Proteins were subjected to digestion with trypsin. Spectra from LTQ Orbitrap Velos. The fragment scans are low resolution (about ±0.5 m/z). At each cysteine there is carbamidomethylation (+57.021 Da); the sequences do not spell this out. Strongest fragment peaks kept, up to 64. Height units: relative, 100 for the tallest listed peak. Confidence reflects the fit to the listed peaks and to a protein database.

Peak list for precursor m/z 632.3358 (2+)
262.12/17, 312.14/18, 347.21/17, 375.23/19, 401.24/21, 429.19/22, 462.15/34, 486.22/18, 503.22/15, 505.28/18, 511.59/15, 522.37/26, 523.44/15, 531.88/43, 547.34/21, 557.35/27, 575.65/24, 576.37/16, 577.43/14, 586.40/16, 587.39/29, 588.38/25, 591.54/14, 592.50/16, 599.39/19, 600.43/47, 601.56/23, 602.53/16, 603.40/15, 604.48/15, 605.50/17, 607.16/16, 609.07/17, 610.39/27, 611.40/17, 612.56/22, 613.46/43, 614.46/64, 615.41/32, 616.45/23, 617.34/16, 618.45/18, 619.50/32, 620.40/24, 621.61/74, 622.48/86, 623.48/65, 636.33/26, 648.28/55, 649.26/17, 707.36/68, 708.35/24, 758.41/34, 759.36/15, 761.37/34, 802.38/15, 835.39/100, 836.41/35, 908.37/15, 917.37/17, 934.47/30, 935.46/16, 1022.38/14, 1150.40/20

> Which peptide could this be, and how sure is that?
ISEVQANFISR 99%

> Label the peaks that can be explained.
262.12 (y2+), 312.14 (b3-H2O+), 375.23 (y3+), 401.24 (a4+), 429.19 (b4+), 505.28 (y4-NH3+), 522.37 (y4+), 557.35 (b5+), 610.39 (b6-H2O+), 636.33 (y5+), 707.36 (y6+), 708.35 (y6+ isotope), 835.39 (y7+), 836.41 (y7+ isotope), 934.47 (y8+), 935.46 (y8+ isotope)

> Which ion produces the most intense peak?
m/z 835.39 corresponds to y7+, i.e. the last 7 residues (QANFISR), charge 1+.

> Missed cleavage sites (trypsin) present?
No, none.